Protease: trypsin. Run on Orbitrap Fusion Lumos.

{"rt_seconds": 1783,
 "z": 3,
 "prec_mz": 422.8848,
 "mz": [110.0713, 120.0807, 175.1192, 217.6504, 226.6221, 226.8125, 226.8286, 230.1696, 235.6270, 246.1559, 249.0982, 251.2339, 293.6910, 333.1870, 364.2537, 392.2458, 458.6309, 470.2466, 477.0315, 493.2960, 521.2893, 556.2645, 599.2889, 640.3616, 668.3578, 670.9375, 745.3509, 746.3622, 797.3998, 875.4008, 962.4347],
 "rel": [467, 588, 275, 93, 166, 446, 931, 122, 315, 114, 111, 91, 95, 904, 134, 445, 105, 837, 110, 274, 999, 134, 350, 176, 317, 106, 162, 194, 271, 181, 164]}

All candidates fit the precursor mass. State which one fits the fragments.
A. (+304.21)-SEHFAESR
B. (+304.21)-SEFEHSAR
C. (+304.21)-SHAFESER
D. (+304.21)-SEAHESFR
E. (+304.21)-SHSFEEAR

B, i.e. (+304.21)-SEFEHSAR.

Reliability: 99%
Annotation: immonium H (110.0713), immonium F (120.0807), y1+ (175.1192), y4-H2O++ (226.6221), y4++ (235.6270), y2+ (246.1559), y3+ (333.1870), a1+ (364.2537), b1+ (392.2458), y4+ (470.2466), a2+ (493.2960), b2+ (521.2893), y5+ (599.2889), a3+ (640.3616), b3+ (668.3578), y6+ (746.3622), b4+ (797.3998), y7+ (875.4008)